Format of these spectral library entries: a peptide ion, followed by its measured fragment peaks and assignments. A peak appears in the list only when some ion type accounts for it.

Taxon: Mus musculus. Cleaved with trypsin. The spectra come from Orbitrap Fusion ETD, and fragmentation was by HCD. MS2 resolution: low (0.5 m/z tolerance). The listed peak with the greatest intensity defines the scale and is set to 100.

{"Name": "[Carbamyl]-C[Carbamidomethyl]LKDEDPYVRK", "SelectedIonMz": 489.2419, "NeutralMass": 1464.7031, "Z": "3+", "data": [[129.1,30,"y1-18"],[136.1,9,"Imm-Y"],[176.1,11,"a1"],[204.0,18,"b1"],[303.2,6,"y2"],[317.2,4,"b2"],[331.8,100,"y5^2"],[389.4,5,"y6^2"],[402.3,33,"y3"],[403.3,6,"y3 M+1"],[511.3,5,"y8^2"],[543.3,7,"b4-17"],[565.4,43,"y4"],[566.4,15,"y4 M+1"],[575.4,11,"y9^2"],[632.0,10,"y10^2"],[662.5,37,"y5"],[663.5,11,"y5 M+1"],[672.3,7,"b5-17"],[787.3,8,"b6-17"],[804.4,17,"b6"],[805.3,6,"b6 M+1"],[1021.6,7,"y8"]]}
Probability correct: 0.90

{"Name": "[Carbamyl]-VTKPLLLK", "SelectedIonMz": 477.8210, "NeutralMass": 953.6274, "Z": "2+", "data": [[129.1,100,"y1-18"],[143.1,31,"b1"],[147.1,43,"y1"],[260.2,19,"y2"],[406.9,19,"y7^2"],[583.4,89,"y5"],[584.4,22,"y5 M+1"],[711.5,26,"y6"],[812.6,43,"y7"],[813.7,16,"y7 M+1"]]}
Probability correct: 0.85